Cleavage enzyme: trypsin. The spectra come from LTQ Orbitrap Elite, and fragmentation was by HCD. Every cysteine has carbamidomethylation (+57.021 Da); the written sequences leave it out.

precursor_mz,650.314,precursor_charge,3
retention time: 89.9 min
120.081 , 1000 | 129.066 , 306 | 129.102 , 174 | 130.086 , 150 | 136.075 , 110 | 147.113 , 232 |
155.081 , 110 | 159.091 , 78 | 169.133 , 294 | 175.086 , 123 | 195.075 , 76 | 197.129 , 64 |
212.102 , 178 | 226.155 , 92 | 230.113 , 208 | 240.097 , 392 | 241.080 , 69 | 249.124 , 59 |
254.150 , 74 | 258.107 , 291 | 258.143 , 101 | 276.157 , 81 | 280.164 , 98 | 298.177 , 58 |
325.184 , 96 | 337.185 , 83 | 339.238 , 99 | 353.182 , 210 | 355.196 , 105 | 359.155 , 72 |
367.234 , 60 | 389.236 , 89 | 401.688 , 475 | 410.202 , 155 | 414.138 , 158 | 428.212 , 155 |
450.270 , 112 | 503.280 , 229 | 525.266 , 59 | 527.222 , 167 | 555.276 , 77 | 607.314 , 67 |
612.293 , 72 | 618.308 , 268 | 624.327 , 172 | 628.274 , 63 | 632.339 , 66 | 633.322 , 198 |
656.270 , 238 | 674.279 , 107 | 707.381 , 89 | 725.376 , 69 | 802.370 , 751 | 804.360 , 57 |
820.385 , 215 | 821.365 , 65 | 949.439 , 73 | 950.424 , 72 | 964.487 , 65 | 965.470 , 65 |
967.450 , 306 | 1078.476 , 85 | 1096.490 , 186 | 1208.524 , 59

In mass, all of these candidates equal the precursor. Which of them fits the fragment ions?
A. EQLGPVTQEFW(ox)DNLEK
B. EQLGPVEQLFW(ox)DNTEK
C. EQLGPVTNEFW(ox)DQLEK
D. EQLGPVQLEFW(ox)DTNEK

EQLGPVTQEFW(ox)DNLEK (A).

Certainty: very likely
Identified fragments:
immonium F 120.081
y(1)-H2O 129.102
y(1)-NH3 130.086
y(1) 147.113
GP internal 155.081
immonium W 159.091
PV-CO internal 169.133
PV internal 197.129
a(2) 230.113
b(2)-H2O 240.097
b(2)-NH3 241.080
GPV internal 254.150
b(2) 258.107
y(2)-H2O 258.143
y(2) 276.157
PVT-H2O internal 280.164
PVT internal 298.177
b(3)-H2O 353.182
GPVT internal 355.196
TQE internal 359.155
LGPV internal 367.234
y(3) 389.236
y(6)-H2O++ 401.688
b(4)-H2O 410.202
b(4) 428.212
y(4) 503.280
b(5) 525.266
PVTQE internal 555.276
b(6)-NH3 607.314
y(5) 618.308
b(6) 624.327
b(7) 725.376
y(6)-H2O 802.370
y(6) 820.385
y(7)-H2O 949.439
y(7)-NH3 950.424
y(7) 967.450
y(8)-H2O 1078.476
y(8) 1096.490